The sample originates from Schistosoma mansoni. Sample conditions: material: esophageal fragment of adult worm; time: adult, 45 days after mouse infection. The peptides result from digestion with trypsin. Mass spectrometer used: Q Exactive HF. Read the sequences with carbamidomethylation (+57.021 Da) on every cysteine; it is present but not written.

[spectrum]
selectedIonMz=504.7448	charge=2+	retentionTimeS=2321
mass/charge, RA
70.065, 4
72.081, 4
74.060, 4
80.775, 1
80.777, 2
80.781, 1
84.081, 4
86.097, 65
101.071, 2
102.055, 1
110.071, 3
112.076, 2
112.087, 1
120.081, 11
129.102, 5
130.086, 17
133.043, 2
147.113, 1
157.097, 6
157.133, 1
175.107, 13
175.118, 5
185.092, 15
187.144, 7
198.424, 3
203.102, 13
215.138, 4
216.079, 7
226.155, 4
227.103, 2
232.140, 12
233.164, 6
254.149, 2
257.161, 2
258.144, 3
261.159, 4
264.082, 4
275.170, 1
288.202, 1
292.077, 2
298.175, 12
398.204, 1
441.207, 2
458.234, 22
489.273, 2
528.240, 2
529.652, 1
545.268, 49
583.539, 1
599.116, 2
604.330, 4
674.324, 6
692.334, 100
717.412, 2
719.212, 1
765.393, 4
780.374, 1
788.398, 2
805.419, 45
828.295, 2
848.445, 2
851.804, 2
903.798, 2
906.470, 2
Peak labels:
* 147.113 = y1 +K
* 275.170 = y2 +Q
* 604.330 = y5 +TLD
* 717.412 = y6 +I
* 848.445 = y7 +M
* 292.077 = b2 +CM
* 129.102 = y1-H2O
* 130.086 = y1-NH3
* 257.161 = y2-H2O
* 258.144 = y2-NH3
* 133.043 = a1
* 264.082 = a2
* 74.060 = imm(T)
* 84.081 = imm(K-NH3)
* 86.097 = imm(L/I)
* 101.071 = imm(Q)
Possible peptides:
#1 CMITLDQK [0.99]
Modifications: only the fixed ones | Theoretical neutral mass: 1007.4780 Da | Error: -2.9 ppm | Share of listed intensity explained: 23% | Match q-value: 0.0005 | Order not shown by the fragments: T4-D6
Further peaks fit a co-eluting peptide: TTIFSPEGR, charge 2, m/z 504.26; its peaks: y1 175.118, b2 203.102, y2 232.140, y4 458.234, y5 545.268, y6 692.334, y7 805.419, y8 906.470